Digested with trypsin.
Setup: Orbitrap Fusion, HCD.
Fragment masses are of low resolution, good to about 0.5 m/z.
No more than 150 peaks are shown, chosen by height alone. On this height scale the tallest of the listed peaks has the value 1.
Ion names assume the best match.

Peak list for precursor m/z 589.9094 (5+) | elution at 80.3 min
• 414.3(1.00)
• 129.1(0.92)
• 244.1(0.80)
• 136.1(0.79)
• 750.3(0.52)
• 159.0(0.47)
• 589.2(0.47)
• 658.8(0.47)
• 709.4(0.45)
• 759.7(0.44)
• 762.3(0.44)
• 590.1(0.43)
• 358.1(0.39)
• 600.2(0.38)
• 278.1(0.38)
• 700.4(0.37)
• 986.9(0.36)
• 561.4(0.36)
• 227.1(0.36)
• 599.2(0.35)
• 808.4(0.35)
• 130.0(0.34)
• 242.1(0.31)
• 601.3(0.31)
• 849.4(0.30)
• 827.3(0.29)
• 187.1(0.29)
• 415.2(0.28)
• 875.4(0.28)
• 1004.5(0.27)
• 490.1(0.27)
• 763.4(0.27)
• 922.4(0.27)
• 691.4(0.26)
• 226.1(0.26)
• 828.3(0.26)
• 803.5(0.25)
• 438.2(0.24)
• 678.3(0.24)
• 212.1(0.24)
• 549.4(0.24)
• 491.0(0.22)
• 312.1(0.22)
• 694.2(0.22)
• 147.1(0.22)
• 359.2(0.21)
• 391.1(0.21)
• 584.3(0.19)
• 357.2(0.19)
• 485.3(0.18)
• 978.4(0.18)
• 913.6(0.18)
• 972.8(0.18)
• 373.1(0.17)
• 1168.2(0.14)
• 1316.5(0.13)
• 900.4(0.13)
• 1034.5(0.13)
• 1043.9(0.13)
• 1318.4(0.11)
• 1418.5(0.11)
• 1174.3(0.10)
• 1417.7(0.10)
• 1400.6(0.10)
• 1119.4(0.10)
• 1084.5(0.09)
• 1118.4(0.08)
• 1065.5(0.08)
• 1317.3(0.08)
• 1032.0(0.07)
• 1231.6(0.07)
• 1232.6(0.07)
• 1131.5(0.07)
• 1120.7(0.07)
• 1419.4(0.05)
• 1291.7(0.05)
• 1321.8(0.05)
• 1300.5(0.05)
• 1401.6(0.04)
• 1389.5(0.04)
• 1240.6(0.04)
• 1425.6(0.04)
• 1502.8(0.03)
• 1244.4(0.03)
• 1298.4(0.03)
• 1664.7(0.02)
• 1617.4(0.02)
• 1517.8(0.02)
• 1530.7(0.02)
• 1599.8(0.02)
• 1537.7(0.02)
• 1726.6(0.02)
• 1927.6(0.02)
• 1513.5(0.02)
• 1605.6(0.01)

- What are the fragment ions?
  147.1 -> y1 +K; 244.1 -> y2 +P; 485.3 -> y4 +LK; 599.2 -> y5 +N; 762.3 -> y6 +Y; 875.4 -> y7 +L; 438.2 -> y7++; 1004.5 -> y8 +E; 1118.4 -> y9 +N; 1231.6 -> y10 +L; 1530.7 -> y13 +TPT; 986.9 -> y16++ +RWV; 1043.9 -> y17++ +D; 373.1 -> b4; 1316.5 -> b11; 658.8 -> b11++; 1174.3 -> b20++; 1400.6 -> b24++; 226.1 -> y2-H2O; 1321.8 -> y22-H2O++; 1298.4 -> b11-H2O; 129.1 -> a2 or y1-H2O; 187.1 -> b4++ or y3++; 136.1 -> immonium Y; 159.0 -> immonium W; 763.4 -> y6 isotope; 1232.6 -> y10 isotope

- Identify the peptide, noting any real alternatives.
  VGESTFHTDRWVTPTLNELYNLKPK
Reliability: confident, 98%

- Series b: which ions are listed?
  b4, b11, b20 and b24.

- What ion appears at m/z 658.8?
  It is b11++ at m/z 658.8: the first 11 residues (VGESTFHTDRW), charge 2+.

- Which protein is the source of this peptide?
  NADH dehydrogenase [ubiquinone] 1 alpha subcomplex subunit 13 (ndufa13.L, Q66KN4), residues 106 to 130.